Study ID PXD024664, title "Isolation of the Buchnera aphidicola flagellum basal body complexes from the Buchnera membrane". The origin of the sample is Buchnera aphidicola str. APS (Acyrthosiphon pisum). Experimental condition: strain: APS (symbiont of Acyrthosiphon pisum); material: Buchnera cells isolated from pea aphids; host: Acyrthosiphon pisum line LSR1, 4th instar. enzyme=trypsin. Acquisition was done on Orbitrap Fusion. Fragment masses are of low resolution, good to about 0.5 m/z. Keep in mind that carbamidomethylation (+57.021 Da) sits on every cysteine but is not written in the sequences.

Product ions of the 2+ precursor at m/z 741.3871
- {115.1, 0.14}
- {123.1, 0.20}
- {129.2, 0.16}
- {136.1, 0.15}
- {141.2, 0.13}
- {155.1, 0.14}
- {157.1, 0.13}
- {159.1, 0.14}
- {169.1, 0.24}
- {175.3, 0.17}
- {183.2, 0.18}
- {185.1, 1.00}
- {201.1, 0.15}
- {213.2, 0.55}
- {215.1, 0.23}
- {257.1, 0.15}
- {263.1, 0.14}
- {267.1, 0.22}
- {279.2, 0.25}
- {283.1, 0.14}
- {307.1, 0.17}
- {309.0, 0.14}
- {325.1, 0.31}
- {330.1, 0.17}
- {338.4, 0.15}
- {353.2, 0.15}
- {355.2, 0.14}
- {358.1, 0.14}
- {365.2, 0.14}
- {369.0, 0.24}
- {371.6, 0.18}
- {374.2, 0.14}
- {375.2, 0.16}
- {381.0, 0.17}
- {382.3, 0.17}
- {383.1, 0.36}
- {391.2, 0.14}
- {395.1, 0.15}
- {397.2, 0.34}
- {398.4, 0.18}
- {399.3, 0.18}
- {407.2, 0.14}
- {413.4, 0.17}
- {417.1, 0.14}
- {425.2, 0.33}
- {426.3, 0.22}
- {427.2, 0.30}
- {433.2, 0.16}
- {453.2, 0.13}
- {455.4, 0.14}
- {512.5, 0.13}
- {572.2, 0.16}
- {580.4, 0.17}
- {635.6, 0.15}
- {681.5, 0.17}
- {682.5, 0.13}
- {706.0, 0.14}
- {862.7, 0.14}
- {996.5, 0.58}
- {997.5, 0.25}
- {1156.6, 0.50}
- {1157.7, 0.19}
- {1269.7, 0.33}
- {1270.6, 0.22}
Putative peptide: LVLCDSLTYLER [99%]
Mods: only the fixed ones | Molecular formula: C65H108N16O21S | Precursor error: +0.1 ppm | Precursor neutral mass: 1480.760 Da
Interpreted peaks:
- {115.1, 0.14} (unknown)
- {123.1, 0.20} (unknown)
- {129.2, 0.16} (unknown)
- {136.1, 0.15} (immonium Y)
- {141.2, 0.13} (unknown)
- {155.1, 0.14} (unknown)
- {157.1, 0.13} (y1-H2O)
- {159.1, 0.14} (unknown)
- {169.1, 0.24} (unknown)
- {175.3, 0.17} (y1)
- {183.2, 0.18} (unknown)
- {185.1, 1.00} (a2)
- {201.1, 0.15} (unknown)
- {213.2, 0.55} (b2)
- {215.1, 0.23} (unknown)
- {257.1, 0.15} (unknown)
- {263.1, 0.14} (unknown)
- {267.1, 0.22} (unknown)
- {279.2, 0.25} (unknown)
- {283.1, 0.14} (unknown)
- {307.1, 0.17} (unknown)
- {309.0, 0.14} (unknown)
- {325.1, 0.31} (unknown)
- {330.1, 0.17} (unknown)
- {338.4, 0.15} (unknown)
- {353.2, 0.15} (unknown)
- {355.2, 0.14} (unknown)
- {358.1, 0.14} (unknown)
- {365.2, 0.14} (unknown)
- {369.0, 0.24} (unknown)
- {371.6, 0.18} (unknown)
- {374.2, 0.14} (unknown)
- {375.2, 0.16} (unknown)
- {381.0, 0.17} (unknown)
- {382.3, 0.17} (unknown)
- {383.1, 0.36} (unknown)
- {391.2, 0.14} (unknown)
- {395.1, 0.15} (unknown)
- {397.2, 0.34} (unknown)
- {398.4, 0.18} (unknown)
- {399.3, 0.18} (y3-H2O)
- {407.2, 0.14} (unknown)
- {413.4, 0.17} (unknown)
- {417.1, 0.14} (y3)
- {425.2, 0.33} (unknown)
- {426.3, 0.22} (unknown)
- {427.2, 0.30} (unknown)
- {433.2, 0.16} (unknown)
- {453.2, 0.13} (unknown)
- {455.4, 0.14} (unknown)
- {512.5, 0.13} (unknown)
- {572.2, 0.16} (unknown)
- {580.4, 0.17} (y4)
- {635.6, 0.15} (y10++)
- {681.5, 0.17} (y5)
- {682.5, 0.13} (unknown)
- {706.0, 0.14} (unknown)
- {862.7, 0.14} (unknown)
- {996.5, 0.58} (y8)
- {997.5, 0.25} (y8 isotope)
- {1156.6, 0.50} (y9)
- {1157.7, 0.19} (y9 isotope)
- {1269.7, 0.33} (y10)
- {1270.6, 0.22} (y10 isotope)